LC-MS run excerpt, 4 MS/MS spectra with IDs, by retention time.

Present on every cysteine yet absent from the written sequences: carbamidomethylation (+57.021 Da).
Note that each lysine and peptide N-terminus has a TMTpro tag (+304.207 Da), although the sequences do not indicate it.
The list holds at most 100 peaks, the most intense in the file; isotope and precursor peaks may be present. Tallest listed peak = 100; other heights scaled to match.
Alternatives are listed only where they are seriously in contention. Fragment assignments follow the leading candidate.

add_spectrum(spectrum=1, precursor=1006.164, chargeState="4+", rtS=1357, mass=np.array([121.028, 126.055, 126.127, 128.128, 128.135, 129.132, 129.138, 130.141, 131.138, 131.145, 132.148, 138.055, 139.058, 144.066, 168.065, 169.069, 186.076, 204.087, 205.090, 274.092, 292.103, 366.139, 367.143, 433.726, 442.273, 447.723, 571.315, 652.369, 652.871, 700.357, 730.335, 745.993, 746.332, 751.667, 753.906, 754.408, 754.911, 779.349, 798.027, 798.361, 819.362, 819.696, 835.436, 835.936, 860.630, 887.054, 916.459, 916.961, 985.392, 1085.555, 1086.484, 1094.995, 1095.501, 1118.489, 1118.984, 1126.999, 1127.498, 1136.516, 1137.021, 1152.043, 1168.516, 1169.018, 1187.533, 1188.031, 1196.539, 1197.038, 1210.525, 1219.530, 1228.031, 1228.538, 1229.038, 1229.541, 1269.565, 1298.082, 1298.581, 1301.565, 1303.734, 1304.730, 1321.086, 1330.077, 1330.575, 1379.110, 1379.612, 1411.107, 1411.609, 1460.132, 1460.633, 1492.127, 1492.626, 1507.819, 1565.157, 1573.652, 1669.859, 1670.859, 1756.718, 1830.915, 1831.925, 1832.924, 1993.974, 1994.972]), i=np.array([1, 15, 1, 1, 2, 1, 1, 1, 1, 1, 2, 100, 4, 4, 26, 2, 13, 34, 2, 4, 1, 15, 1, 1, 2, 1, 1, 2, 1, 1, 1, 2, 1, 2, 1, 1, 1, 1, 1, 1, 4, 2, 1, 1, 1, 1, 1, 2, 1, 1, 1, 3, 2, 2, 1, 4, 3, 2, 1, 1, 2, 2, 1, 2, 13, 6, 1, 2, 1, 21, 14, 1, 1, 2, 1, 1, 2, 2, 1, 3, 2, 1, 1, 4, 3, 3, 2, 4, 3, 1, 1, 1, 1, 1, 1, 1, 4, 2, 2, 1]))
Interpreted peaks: 138.055 HexNAc fragment, 204.087 HexNAc, 168.065 HexNAc-2H2O, 1228.538 Y1++, 366.139 HexHexNAc, 1229.038 Y1++ 13C, 186.076 HexNAc-H2O, 144.066 HexNAc fragment, 1411.107 Y3++, 139.058 HexNAc fragment 13C, 1126.999 Y0++, 1492.127 Y4++, 819.362 Y1+++, 1492.626 Y4++ 13C, 1330.077 Y2++, 1127.498 Y0++ 13C, 1411.609 Y3++ 13C, 1330.575 Y2++ 13C, 205.090 HexNAc 13C, 751.667 Y0+++, 819.696 Y1+++ 13C, 442.273 b1, 132.148 reporter, 169.069 HexNAc-2H2O 13C, 128.135 reporter, 131.145 reporter, 130.141 reporter, 700.357 b3, 1301.565 Y1+Fuc++, 1229.541 Y1++ 13C2, 128.128 reporter, 367.143 HexHexNAc 13C, 571.315 b2, 131.138 reporter, 129.132 reporter, 129.138 reporter, 126.127 reporter
Ranking:
  HEEGHM[+15.9949]LNCTCFGQGR, glycosylated (about 1769 Da of glycan, composition uncertain) | 0.90
Neutral mass: 4020.627 Da

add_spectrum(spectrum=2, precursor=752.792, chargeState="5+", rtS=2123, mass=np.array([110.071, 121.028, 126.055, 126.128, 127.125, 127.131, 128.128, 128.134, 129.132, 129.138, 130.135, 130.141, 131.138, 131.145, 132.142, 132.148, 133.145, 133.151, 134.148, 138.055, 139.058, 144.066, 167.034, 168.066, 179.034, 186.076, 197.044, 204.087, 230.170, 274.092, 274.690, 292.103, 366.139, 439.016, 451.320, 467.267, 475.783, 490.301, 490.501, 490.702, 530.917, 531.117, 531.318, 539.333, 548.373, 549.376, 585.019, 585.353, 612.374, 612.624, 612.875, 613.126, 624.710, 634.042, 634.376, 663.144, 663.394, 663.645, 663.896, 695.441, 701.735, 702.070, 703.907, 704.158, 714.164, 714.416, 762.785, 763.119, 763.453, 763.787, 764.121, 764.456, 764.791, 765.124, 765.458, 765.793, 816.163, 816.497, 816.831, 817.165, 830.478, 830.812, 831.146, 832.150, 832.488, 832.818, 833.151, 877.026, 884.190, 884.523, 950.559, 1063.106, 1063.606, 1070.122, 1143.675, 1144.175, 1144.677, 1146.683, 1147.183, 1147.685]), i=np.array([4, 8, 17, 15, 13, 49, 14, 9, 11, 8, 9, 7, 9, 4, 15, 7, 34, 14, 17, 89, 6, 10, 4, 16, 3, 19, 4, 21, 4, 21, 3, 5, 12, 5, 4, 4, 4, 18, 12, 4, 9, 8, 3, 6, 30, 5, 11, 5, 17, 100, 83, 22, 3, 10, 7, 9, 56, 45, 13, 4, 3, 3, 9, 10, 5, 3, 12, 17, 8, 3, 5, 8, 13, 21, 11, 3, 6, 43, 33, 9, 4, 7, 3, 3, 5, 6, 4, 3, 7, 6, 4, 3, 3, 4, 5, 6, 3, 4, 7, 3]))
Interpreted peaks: 612.624 Y0++++, 138.055 HexNAc fragment, 612.875 Y0++++ 13C, 663.394 Y1++++, 127.131 reporter, 663.645 Y1++++ 13C, 816.497 Y0+++, 133.145 reporter, 816.831 Y0+++ 13C, 548.373 y2, 613.126 Y0++++ 13C2, 204.087 HexNAc, 274.092 NeuAc-H2O, 186.076 HexNAc-H2O, 490.301 Y0^5, 134.148 reporter, 168.066 HexNAc-2H2O, 132.142 reporter, 126.128 reporter, 128.128 reporter, 133.151 reporter, 127.125 reporter, 663.896 Y1++++ 13C2, 490.501 Y0^5 13C, 366.139 HexHexNAc, 129.132 reporter, 585.019 b7+++, 144.066 HexNAc fragment, 634.042 b8+++, 131.138 reporter, 128.134 reporter, 130.135 reporter, 817.165 Y0+++ 13C2, 530.917 Y1^5, 531.117 Y1^5 13C, 129.138 reporter, 634.376 b8+++ 13C, 130.141 reporter, 884.190 Y1+++, 132.148 reporter, 139.058 HexNAc fragment 13C, 539.333 b6+++, 884.523 Y1+++ 13C, 292.103 NeuAc, 585.353 b7+++ 13C, 549.376 y2 13C, 695.441 y3, 950.559 b8++, 131.145 reporter, 451.320 y1, 490.702 Y0^5 13C2, 110.071 immonium H, 877.026 b7++, 531.318 Y1^5 13C2, 274.690 y2++
Ranking:
  KEESTKHFPK and O-linked sugar of composition HexNAc2Hex2NeuAc2 (+1312.455 Da), position not fixed by the fragments | 0.90
Neutral mass: 3758.924 Da

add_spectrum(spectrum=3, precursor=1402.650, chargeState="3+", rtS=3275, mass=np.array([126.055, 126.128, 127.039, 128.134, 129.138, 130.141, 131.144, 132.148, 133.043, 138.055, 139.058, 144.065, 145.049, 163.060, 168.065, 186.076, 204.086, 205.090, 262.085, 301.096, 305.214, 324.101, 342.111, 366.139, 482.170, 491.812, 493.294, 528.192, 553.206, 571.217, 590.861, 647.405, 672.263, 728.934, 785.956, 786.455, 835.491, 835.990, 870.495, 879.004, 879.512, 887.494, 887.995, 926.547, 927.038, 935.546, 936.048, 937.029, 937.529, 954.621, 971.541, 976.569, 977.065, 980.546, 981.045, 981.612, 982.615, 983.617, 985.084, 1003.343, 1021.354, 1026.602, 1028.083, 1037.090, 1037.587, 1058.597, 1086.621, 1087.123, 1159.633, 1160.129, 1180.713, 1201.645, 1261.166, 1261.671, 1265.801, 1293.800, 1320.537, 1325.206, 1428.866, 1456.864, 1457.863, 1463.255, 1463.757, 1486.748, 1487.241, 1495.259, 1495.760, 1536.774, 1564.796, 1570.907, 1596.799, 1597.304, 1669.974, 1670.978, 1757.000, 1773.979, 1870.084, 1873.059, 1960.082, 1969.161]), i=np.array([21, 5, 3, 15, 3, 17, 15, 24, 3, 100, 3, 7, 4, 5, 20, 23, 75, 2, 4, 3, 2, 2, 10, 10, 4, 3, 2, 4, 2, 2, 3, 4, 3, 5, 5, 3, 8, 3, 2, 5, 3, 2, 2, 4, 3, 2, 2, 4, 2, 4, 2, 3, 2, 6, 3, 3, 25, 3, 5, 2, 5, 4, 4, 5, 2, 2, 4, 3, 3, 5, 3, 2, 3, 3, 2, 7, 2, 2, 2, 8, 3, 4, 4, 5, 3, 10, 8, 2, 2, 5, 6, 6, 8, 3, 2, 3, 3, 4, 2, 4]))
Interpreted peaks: 138.055 HexNAc fragment, 204.086 HexNAc, 982.615 b4, 132.148 reporter, 186.076 HexNAc-H2O, 168.065 HexNAc-2H2O, 130.141 reporter, 131.144 reporter, 128.134 reporter, 342.111 y2, 366.139 HexHexNAc, 1495.259 Y0++, 1669.974 b10, 835.491 b10++, 1456.864 b8, 1495.760 Y0++ 13C, 144.065 HexNAc fragment, 1293.800 b7, 1596.799 Y1++, 1597.304 Y1++ 13C, 785.956 b9++, 126.128 reporter, 1570.907 b9, 879.004 b11++, 728.934 b8++, 985.084 b13++, 1160.129 b16++ 13C, 1021.354 y9, 647.405 b7++, 482.170 y4-H2O, 954.621 a4, 926.547 b12-H2O++, 262.085 int TC, 528.192 Hex2HexNAc, 1969.161 b13, 1670.978 b10 13C, 1159.633 b16++, 879.512 b11++ 13C, 835.990 b10++ 13C, 786.455 b9++ 13C, 139.058 HexNAc fragment 13C, 491.812 b4++, 983.617 b4 13C, 672.263 y6, 1180.713 b6, 129.138 reporter, 133.043 immonium C(cam), 1457.863 b8 13C, 1870.084 b12, 590.861 b6++, 976.569 b13-NH3++, 324.101 y2-H2O, 1320.537 y12, 571.217 y5, 1265.801 a7, 553.206 y5-H2O, 1003.343 y9-H2O, 1757.000 b11, 977.065 b13-NH3++ 13C, 935.546 b12++, 305.214 whole tag, 1058.597 b14++, 936.048 b12++ 13C, 493.294 b2, 1428.866 a8, 205.090 HexNAc 13C, 870.495 b11-NH3++
Ranking:
  STGKPTLYN[+1216.4229]VSLVM[+15.9949]SDTAGTCY | 0.90
Molecular formula: C163[13C]14H287N29[15N]4O78S2 | Calculated mass: 4204.9298 Da | Explained intensity: 82% | Cleavages seen: 14 of 21 | Protein's organism: Homo sapiens | Neutral mass: 4204.928 Da

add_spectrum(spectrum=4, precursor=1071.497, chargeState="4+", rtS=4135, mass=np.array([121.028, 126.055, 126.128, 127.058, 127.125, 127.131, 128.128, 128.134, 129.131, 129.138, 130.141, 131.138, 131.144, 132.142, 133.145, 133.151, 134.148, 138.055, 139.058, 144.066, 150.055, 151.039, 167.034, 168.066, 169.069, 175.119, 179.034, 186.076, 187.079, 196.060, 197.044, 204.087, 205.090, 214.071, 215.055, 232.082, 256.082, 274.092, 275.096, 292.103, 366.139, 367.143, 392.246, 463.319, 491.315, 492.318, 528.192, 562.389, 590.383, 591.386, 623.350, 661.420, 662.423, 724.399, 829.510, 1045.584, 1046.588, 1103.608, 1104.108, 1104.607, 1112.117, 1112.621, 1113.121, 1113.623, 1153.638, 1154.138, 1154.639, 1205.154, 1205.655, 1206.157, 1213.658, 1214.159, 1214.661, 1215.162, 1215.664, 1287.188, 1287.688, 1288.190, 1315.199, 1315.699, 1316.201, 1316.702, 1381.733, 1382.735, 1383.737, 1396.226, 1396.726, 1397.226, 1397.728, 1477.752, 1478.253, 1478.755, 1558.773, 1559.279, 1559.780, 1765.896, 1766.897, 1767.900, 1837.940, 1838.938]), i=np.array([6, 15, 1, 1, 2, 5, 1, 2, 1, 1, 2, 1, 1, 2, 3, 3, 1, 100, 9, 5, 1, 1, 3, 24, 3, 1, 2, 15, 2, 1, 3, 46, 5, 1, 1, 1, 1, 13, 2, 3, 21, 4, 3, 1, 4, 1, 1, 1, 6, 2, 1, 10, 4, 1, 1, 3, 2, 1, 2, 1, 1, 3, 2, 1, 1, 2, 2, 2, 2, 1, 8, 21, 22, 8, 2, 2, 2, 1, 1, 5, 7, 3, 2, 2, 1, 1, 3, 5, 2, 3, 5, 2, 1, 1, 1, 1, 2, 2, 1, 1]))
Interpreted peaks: 138.055 HexNAc fragment, 204.087 HexNAc, 168.066 HexNAc-2H2O, 1214.661 Y1++ 13C2, 366.139 HexHexNAc, 1214.159 Y1++ 13C, 186.076 HexNAc-H2O, 274.092 NeuAc-H2O, 661.420 b4, 139.058 HexNAc fragment 13C, 1215.162 Y1++ 13C3, 1213.658 Y1++, 590.383 b3, 144.066 HexNAc fragment, 205.090 HexNAc 13C, 127.131 reporter, 1397.226 Y3++ 13C2, 367.143 HexHexNAc 13C, 491.315 b2, 662.423 b4 13C, 133.151 reporter, 1396.726 Y3++ 13C, 292.103 NeuAc, 1112.621 Y0++ 13C, 169.069 HexNAc-2H2O 13C, 1045.584 b8, 133.145 reporter, 392.246 b1, 1113.121 Y0++ 13C2, 132.142 reporter, 591.386 b3 13C, 1397.728 Y3++ 13C3, 275.096 NeuAc-H2O 13C, 127.125 reporter, 1046.588 b8 13C, 187.079 HexNAc-H2O 13C, 130.141 reporter, 128.134 reporter, 175.119 y1, 126.128 reporter, 1315.199 Y2++, 528.192 Hex2HexNAc, 1396.226 Y3++, 1112.117 Y0++, 128.128 reporter, 131.138 reporter, 134.148 reporter, 129.138 reporter, 129.131 reporter, 131.144 reporter, 1113.623 Y0++ 13C3, 492.318 b2 13C
Ranking:
  SVVAPATDGGLNLTSTFLR with an N-glycan of about 2060 Da, composition not settled | 0.90
Neutral mass: 4281.959 Da

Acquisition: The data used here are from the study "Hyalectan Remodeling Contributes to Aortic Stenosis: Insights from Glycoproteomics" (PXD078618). Sample origin: Homo sapiens. Glycoproteomic profiling of human aortic valve leaflets to study extracellular matrix and proteoglycan (hyalectan) remodeling in calcific aortic valve disease. Control valves from transplant donors were compared with noncalcified and calcified regions of diseased valves, multiplexed by TMTpro labelling with a pooled reference channel. The sample: material: aortic valve leaflet; extract: guanidine HCl extract, glycopeptide enriched (HILIC-Z); multiplexed groups: control valve, noncalcified and calcified regions of diseased valve, pooled reference. Digestion protease: trypsin. Instrument: Orbitrap Ascend (fragmentation by HCD).